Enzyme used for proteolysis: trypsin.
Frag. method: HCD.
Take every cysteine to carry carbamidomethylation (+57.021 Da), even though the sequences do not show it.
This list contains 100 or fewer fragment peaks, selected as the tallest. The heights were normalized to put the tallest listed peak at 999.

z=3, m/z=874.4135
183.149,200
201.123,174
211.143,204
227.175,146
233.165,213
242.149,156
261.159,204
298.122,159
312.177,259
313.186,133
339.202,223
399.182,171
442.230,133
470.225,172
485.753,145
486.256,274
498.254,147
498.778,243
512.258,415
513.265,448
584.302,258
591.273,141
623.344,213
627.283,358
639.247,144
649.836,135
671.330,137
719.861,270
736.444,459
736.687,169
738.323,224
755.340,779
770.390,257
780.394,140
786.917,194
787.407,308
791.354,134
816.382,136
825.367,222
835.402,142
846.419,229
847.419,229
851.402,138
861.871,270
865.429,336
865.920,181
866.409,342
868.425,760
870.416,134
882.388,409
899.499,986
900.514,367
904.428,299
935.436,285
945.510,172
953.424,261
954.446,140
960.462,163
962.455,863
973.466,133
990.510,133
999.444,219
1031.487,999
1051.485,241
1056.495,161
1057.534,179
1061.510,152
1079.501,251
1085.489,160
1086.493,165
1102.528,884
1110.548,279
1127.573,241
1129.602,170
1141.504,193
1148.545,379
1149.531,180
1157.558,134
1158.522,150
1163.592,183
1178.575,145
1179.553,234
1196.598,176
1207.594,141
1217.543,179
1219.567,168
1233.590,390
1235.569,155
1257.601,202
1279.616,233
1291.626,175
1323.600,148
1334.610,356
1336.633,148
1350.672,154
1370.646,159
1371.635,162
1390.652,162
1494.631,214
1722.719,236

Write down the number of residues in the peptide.
22 residues in total.

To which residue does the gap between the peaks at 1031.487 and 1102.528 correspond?
The gap equals 71.041 and corresponds to alanine (A), which has a residue mass of 71.037.

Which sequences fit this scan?
LPLQANVYPMCTMAYIQDAEHR
Confidence: 99%

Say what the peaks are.
a(2) (183.15), b(2) (211.14), y(2) (312.18), LQA internal (313.19), PLQ internal (339.20), y(4) (512.26), y(5) (627.28), b(7) (736.44), y(6)-NH3 (738.32), y(6) (755.34), y(7)-NH3 (851.40), y(14)++ (861.87), y(7) (868.43), b(8) (899.50), y(8) (1031.49), y(18)++ (1085.49), y(9) (1102.53), b(10)-NH3 (1110.55), b(10) (1127.57), y(11) (1334.61), b(12)-H2O (1370.65), b(12)-NH3 (1371.64), y(12) (1494.63), y(14) (1722.72)

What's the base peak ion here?
mz=1031.487; ion=y(8); description=the last 8 residues (YIQDAEHR), charge 1+

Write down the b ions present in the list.
b2, b7, b8 and b10.

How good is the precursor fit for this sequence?
The m/z calculates to 874.4152, so the error is -1.9 ppm.

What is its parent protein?
Alpha-mannosidase 2 (Man2a1, P27046), residues 911 to 932.